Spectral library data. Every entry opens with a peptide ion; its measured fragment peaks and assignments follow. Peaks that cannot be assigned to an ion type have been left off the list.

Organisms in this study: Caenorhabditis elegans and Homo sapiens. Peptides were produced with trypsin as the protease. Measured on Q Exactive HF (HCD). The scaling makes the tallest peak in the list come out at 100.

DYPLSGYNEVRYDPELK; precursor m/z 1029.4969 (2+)
147.113 22 y_1
173.129 8 int. LS-CO
183.149 25 int. PL-CO
199.108 6 int. PE-CO
201.124 7 int. LS
211.145 16 int. PL
227.103 23 int. PE
251.102 44 a_2
260.197 55 y_2
279.097 21 b_2
280.166 6 int. PLS-H2O
298.175 17 int. PLS
340.188 19 int. PEL
376.150 24 b_3
486.292 100 y_4
647.806 6 b_11++
785.381 6 y_13++
890.450 42 y_15++
920.481 9 y_7
971.980 9 y_16++
1019.554 6 y_8
1262.637 10 y_10
1294.608 40 b_11
1457.667 13 b_12
1482.723 22 y_12
1569.752 33 y_13
1572.700 46 b_13
1798.786 10 b_15
Chance of being right: 99%

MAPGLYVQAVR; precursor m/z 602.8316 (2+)
84.045 12 Q-NH3 immonium
86.097 100 L/I immonium
101.071 15 Q immonium
104.054 9 M immonium
136.076 68 Y immonium
175.091 14 a_2
175.119 30 y_1
268.165 19 int. PGL
473.285 11 y_4
501.790 17 y_9++
572.355 16 y_5
658.358 14 int. PGLYVQ
735.416 30 y_6
848.495 10 y_7
905.528 29 y_8
1002.578 13 y_9
Chance of being right: 99%

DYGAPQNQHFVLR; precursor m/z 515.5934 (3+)
110.072 36 H immonium
120.081 43 F immonium
136.076 61 Y immonium
175.119 44 y_1
226.119 25 int. GAP
251.103 100 a_2
279.099 17 b_2
288.202 14 y_2
336.119 19 b_3
569.810 39 y_9++
671.401 12 y_5
913.501 21 y_7
Chance of being right: 99%

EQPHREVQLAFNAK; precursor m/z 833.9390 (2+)
120.081 81 F immonium
129.102 84 y_1-H2O
130.087 53 y_1-NH3
147.113 100 y_1
201.123 56 y_2-NH3
218.150 100 y_2
228.135 73 int. VQ
229.117 96 int. EV
240.099 39 b_2-H2O
258.108 50 b_2
315.167 53 y_3-NH3
332.193 99 y_3
479.262 64 y_4
493.750 44 b_8-H2O++
502.751 80 b_8++
550.295 92 y_5
559.295 77 b_9++
585.808 37 b_10-H2O++
594.810 98 b_10++
663.384 30 y_6
696.877 30 y_12-NH3++
705.387 74 y_12++
760.897 30 b_13++
824.936 43 prec-H2O++
825.425 66 prec-NH3++
876.436 30 b_7
1160.618 31 a_10
1188.619 53 b_10
1307.687 36 a_11
1335.679 37 b_11
Chance of being right: 99%